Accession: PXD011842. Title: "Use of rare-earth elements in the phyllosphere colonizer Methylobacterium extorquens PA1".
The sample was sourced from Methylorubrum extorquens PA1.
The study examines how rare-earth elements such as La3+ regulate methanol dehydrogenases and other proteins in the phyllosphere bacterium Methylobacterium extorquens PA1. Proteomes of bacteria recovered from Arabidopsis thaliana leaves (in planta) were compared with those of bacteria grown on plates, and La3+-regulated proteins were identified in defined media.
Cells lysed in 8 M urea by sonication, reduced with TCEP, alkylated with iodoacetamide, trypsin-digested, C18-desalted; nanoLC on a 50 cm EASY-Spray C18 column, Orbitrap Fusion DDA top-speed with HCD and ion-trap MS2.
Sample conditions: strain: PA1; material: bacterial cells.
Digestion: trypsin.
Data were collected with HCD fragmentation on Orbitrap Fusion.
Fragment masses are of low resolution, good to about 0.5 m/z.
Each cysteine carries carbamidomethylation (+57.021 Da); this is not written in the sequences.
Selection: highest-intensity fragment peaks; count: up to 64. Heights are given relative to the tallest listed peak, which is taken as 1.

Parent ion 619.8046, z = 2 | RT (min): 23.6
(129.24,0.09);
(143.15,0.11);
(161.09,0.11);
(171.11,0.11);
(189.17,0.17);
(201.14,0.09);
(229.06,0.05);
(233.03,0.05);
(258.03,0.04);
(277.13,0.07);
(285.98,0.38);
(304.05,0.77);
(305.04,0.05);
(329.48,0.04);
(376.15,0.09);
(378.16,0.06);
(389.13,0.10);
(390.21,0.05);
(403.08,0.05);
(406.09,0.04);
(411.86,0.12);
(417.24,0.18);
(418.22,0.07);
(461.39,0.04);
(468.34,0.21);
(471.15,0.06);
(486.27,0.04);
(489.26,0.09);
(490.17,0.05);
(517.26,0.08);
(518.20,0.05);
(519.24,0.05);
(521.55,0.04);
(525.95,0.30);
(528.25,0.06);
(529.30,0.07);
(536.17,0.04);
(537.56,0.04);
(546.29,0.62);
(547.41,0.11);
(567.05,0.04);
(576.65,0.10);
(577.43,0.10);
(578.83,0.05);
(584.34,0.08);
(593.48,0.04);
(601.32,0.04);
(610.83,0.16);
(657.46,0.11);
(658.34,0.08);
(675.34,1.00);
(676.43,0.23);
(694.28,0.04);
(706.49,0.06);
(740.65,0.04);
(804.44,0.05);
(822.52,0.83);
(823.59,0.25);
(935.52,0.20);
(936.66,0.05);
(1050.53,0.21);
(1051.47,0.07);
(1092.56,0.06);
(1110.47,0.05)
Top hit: STDLFEGGREK (secure, 99%)
Monoisotopic mass: 1237.5939 Da | Precursor error: +0.6 ppm | Backbone bonds with an ion: 8 of 10 | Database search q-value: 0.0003 | Stretches of unproven order: G8-E10
Ions assigned: 161.09 = a2+, 171.11 = b2-H2O+, 189.17 = b2+, 285.98 = b3-H2O+, 304.05 = b3+, 389.13 = a4+, 411.86 = y7++, 417.24 = b4+, 418.22 = b4+ 13C, 468.34 = y8++, 489.26 = y4+, 525.95 = y9++, 528.25 = y5-H2O+, 529.30 = y5-NH3+, 546.29 = y5+, 547.41 = y5+ 13C, 576.65 = y10++, 610.83 = p-H2O++, 675.34 = y6+, 676.43 = y6+ 13C, 804.44 = y7-H2O+, 822.52 = y7+, 823.59 = y7+ 13C, 935.52 = y8+, 936.66 = y8+ 13C, 1050.53 = y9+, 1051.47 = y9+ 13C, 1092.56 = b10+